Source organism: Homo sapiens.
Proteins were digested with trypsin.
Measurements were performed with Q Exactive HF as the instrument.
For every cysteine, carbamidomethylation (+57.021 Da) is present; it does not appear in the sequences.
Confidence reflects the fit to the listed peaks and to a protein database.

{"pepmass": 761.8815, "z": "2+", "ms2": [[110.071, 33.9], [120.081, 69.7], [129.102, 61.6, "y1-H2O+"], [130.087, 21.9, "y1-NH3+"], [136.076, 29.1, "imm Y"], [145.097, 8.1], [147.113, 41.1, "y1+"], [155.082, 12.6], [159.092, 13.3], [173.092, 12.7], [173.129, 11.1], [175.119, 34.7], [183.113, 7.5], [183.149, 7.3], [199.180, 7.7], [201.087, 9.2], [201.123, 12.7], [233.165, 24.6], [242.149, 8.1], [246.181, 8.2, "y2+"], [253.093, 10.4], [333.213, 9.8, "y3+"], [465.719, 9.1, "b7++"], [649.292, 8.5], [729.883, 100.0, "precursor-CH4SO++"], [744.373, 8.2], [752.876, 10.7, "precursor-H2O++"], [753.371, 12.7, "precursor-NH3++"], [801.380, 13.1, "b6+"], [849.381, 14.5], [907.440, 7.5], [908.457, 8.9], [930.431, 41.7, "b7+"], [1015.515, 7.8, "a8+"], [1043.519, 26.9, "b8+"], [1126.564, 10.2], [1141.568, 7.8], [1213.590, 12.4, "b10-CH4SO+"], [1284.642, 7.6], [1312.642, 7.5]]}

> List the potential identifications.
(-17.03)-QLREYQELM(+15.99)SVK (0.99)

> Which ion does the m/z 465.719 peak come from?
Ion b7++ is the peak at m/z 465.719: the first 7 residues (QLREYQE), charge 2+.

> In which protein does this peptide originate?
Keratin, type II cytoskeletal 7 (KRT7, P08729), residues 371 to 382.

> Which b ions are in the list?
b6, b7 and b8.